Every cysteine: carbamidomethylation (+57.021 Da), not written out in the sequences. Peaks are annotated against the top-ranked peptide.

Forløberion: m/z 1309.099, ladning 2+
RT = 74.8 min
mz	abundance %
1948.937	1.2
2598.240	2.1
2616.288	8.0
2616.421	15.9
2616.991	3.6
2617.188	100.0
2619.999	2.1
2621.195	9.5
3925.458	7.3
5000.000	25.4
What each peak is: parent at 2617.188, y16 at 1948.937
Best hit: AMSSYEPDQATSIYEHLIEYNR (confidence 60%)
Neutral mass: 2616.183 Da

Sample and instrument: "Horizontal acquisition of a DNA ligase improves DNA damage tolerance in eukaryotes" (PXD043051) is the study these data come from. This sample is of Adineta vaga origin. Sample details: material: whole animal soluble protein extract. The protease here was trypsin. These spectra were measured on timsTOF Pro.